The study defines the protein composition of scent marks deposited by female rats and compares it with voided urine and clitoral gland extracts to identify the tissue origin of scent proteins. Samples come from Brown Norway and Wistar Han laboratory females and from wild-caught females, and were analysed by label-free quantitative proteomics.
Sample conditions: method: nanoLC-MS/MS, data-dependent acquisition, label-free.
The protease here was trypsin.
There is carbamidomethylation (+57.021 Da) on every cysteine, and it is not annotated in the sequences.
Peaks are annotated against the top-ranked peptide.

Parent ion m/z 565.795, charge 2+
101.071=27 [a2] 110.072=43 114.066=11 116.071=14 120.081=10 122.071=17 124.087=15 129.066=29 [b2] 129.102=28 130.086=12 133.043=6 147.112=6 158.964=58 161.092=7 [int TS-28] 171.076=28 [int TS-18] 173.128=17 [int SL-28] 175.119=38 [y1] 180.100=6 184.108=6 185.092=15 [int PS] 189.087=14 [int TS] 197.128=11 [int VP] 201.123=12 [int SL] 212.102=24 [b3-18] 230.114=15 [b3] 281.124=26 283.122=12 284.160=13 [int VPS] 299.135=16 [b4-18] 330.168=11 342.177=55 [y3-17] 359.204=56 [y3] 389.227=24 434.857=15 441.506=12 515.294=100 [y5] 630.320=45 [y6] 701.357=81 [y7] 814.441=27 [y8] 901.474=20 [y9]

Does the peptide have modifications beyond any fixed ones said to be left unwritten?
No reportable modification.

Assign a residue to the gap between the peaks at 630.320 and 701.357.
Peak-to-peak difference 71.037; matches alanine (A), residue mass 71.037.

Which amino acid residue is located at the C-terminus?
Arginine, symbol R.

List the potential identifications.
GATSLADGVPSR
Certainty: 0.99

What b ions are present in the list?
b2 and b3.

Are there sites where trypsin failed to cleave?
None present.

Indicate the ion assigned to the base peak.
The ion y5 accounts for m/z 515.294: the last 5 residues (GVPSR), charge 1+.